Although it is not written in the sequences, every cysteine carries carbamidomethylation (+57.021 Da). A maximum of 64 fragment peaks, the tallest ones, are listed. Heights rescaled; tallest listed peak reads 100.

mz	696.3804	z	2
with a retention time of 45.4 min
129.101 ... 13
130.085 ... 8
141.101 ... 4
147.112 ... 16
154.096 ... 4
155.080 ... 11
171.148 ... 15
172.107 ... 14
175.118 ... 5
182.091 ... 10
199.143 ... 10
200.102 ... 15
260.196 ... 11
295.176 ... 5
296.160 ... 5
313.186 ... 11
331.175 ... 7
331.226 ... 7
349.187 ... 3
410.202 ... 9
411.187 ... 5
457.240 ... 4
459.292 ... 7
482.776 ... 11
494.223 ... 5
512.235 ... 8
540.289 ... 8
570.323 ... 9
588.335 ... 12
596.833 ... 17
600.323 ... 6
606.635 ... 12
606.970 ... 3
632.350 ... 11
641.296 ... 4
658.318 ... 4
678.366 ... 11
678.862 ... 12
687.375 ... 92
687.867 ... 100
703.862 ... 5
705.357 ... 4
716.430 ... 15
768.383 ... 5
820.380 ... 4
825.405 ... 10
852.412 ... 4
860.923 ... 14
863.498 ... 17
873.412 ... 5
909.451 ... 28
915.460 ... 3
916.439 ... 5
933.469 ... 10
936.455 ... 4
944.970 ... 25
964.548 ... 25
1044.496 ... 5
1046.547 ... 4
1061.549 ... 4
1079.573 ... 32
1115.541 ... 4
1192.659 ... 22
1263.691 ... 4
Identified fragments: y1-H2O = 129.10, y1-NH3 = 130.09, y1 = 147.11, a2 = 172.11, b2-H2O = 182.09, b2 = 200.10, y2 = 260.20, b3-H2O = 295.18, b3-NH3 = 296.16, b3 = 313.19, b4-H2O = 410.20, b4-NH3 = 411.19, internal KEQA = 457.24, y4 = 459.29, y8++ = 482.78, b5-NH3 = 512.24, y9++ = 540.29, y5-H2O = 570.32, y5 = 588.34, y10++ = 596.83, y11++ = 632.35, b6-H2O = 658.32, precursor-H2O++ = 687.38, precursor-NH3++ = 687.87, y6 = 716.43, y7 = 863.50, b8-H2O = 915.46, b8-NH3 = 916.44, b8 = 933.47, y8 = 964.55, b9-NH3 = 1044.50, y9 = 1079.57, b10-NH3 = 1115.54, y10 = 1192.66, y11 = 1263.69
ID: QALDTFKEQALK (0.99)
Modifications: none; Molecular formula: C62H102N16O20; Precursor error: +0.4 ppm; Matched intensity: 70%; Bond coverage: 10 of 11; Precursor neutral mass: 1390.746 Da

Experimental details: Sample source (organism): Lathyrus oleraceus. Sample details: material: chloroplast membrane fraction; extract: sucrose gradient membrane fraction, in-gel tryptic digest. Protease for the digest: trypsin. MS/MS acquired on Orbitrap Eclipse.